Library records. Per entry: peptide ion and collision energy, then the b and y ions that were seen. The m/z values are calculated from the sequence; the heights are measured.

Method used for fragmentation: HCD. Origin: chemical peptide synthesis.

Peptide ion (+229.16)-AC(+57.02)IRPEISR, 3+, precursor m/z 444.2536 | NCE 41
601.33 : 100 "y5"
461.24 : 86 "b2"
175.12 : 60 "y1"
478.76 : 52 "b6 2+"
301.21 : 34 "b1"
375.24 : 31 "y3"
504.28 : 20 "y4"
365.72 : 19 "b4 2+"
574.32 : 13 "b3"
262.15 : 12 "y2"
515.78 : 7 "y8 2+"
578.82 : 7 "b8 2+"
301.17 : 5 "y5 2+"
435.76 : 5 "y7 2+"
414.24 : 4 "b5 2+"
379.22 : 3 "y6 2+"
535.30 : 3 "b7 2+"
956.52 : 1 "b6"

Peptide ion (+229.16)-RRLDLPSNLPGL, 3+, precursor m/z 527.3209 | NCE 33
591.35 : 100 "b8 2+"
647.89 : 73 "b9 2+"
286.18 : 70 "y3"
724.93 : 14 "b11 2+"
385.75 : 10 "b4 2+"
132.10 : 3 "y1"
534.33 : 3 "b7 2+"
770.48 : 3 "b4"
189.12 : 2 "y2"
399.26 : 2 "y4"
442.29 : 2 "b5 2+"

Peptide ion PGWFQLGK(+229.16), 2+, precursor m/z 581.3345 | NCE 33
433.30 : 100 "y2"
546.38 : 73 "y3"
341.16 : 52 "b3"
674.44 : 50 "y4"
821.51 : 35 "y5"
488.23 : 18 "b4"
155.08 : 12 "b2"
376.28 : 12 "y1"
616.29 : 12 "b5"
729.37 : 5 "b6"
1064.61 : 5 "y7"
1007.59 : 3 "y6"
337.72 : 2 "y4 2+"
411.26 : 2 "y5 2+"
504.30 : 1 "y6 2+"

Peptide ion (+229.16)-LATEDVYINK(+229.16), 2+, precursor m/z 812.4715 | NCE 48
343.25 : 100 "b1"
759.41 : 93 "b5"
414.29 : 47 "b2"
376.28 : 30 "y1"
490.32 : 25 "y2"
515.34 : 15 "b3"
858.48 : 13 "b6"
644.38 : 12 "b4"
603.40 : 9 "y3"
766.47 : 5 "y4"
1021.54 : 5 "b7"
865.53 : 2 "y5"

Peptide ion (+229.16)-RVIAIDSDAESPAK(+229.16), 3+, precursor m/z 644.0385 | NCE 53
447.31 : 100 "y2"
376.28 : 91 "y1"
449.29 : 72 "b6 2+"
386.27 : 42 "b1"
544.37 : 36 "y3"
193.64 : 35 "b1 2+"
550.32 : 33 "b8 2+"
335.23 : 31 "b4 2+"
299.72 : 22 "b3 2+"
669.46 : 22 "b4"
598.42 : 16 "b3"
897.57 : 16 "b6"
243.17 : 15 "b2 2+"
485.34 : 13 "b2"
391.78 : 12 "b5 2+"
631.40 : 12 "y4"
1099.63 : 10 "b8"
272.69 : 8 "y3 2+"
492.81 : 7 "b7 2+"
782.54 : 5 "b5"
585.84 : 1 "b9 2+"
760.44 : 1 "y5"
984.60 : 1 "b7"

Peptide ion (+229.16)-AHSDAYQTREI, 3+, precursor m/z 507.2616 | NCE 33
320.67 : 100 "b4 2+"
356.18 : 54 "b5 2+"
646.35 : 48 "y5"
518.29 : 32 "y4"
809.42 : 25 "y6"
438.27 : 20 "b2"
711.36 : 19 "b5"
219.64 : 18 "b2 2+"
880.45 : 16 "y7"
640.33 : 14 "b4"
263.15 : 10 "b3 2+"
301.21 : 7 "b1"
995.48 : 6 "y8"
405.21 : 5 "y6 2+"
437.72 : 5 "b6 2+"
501.75 : 5 "b7 2+"
874.43 : 5 "b6"
417.25 : 4 "y3"
630.32 : 4 "b9 2+"
694.84 : 3 "b10 2+"
132.10 : 2 "y1"
525.30 : 2 "b3"
1082.51 : 2 "y9"
323.68 : 1 "y5 2+"

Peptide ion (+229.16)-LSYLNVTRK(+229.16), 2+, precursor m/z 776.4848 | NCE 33
1209.72 : 100 "y8"
343.25 : 93 "b1"
376.28 : 93 "y1"
430.29 : 39 "b2"
593.35 : 35 "b3"
1176.69 : 30 "b8"
706.43 : 27 "b4"
588.85 : 24 "b8 2+"
959.62 : 24 "y6"
846.54 : 23 "y5"
820.48 : 21 "b5"
1122.68 : 20 "y7"
919.55 : 17 "b6"
633.42 : 14 "y3"
561.85 : 12 "y7 2+"
605.36 : 11 "y8 2+"
732.49 : 11 "y4"

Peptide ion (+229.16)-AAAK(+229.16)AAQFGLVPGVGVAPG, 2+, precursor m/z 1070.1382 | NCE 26
743.96 : 100 "b11 2+"
653.36 : 62 "y8"
984.10 : 53 "b17 2+"
1486.91 : 33 "b11"
948.58 : 29 "b16 2+"
870.53 : 24 "b14 2+"
694.43 : 16 "b10 2+"
899.04 : 14 "b15 2+"
173.09 : 12 "y2"
244.13 : 6 "y3"
821.00 : 6 "b13 2+"
1387.85 : 6 "b10"
752.43 : 4 "y9"
637.88 : 2 "b9 2+"
942.61 : 2 "b6"
1217.74 : 2 "b8"
792.49 : 1 "b12 2+"
800.54 : 1 "b4"
871.58 : 1 "b5"